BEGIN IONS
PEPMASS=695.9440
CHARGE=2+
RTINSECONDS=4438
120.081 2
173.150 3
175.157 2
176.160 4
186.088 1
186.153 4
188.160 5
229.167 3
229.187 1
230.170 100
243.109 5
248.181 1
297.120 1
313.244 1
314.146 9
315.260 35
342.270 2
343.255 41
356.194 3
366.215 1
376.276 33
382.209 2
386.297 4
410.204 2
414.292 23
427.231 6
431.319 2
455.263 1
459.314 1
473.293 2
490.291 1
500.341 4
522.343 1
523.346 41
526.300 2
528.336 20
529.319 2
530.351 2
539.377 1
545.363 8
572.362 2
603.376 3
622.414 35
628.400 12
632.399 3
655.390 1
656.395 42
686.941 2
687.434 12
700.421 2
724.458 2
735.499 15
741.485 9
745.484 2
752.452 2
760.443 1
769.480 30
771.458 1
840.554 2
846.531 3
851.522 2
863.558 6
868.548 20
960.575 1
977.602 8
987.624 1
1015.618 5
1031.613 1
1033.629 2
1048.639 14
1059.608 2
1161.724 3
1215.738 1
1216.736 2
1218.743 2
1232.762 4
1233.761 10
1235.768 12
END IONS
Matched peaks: 120.081 imm. F, 186.088 internal-AN, 230.170 cleaved tag, 243.109 internal-NQ, 314.146 internal-ANQ, 315.260 a1, 343.255 b1, 356.194 internal-NQI, 376.276 y1, 386.297 a2, 414.292 b2, 427.231 internal-ANQI, 455.263 internal-NQIV, 500.341 a3, 523.346 y2, 528.336 b3, 622.414 y3, 628.400 a4, 656.395 b4, 686.941 prec-H2O++, 687.434 prec-NH3++, 735.499 y4, 741.485 a5, 752.452 b5-NH3, 769.480 b5, 840.554 a6, 846.531 y5-NH3, 851.522 b6-NH3, 863.558 y5, 868.548 b6, 960.575 y6-NH3, 977.602 y6, 987.624 a7, 1015.618 b7, 1031.613 y7-NH3, 1048.639 y7
Interpretation: [+229.1629]-IANQIVFK[+229.1629]
Probability correct: 99%
Modified residues: a TMT 6/10/11-plex tag on the N-terminus and a TMT 6/10/11-plex tag on K8
Molecular formula: C60[13C]8H113N13[15N]2O15
Calculated mass: 1389.8750 Da
Intensity explained: 83%
Cleavages seen: 7 of 7
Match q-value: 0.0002

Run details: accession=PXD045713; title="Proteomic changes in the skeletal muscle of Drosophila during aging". Source organism: Drosophila melanogaster. The sample: run type: fraction series; strain: w1118; material: thorax (skeletal muscle), male; mixed conditions: age 1 week and 8 weeks; fraction: 11. The protease here was trypsin. Instrument and fragmentation method: Orbitrap Fusion, HCD.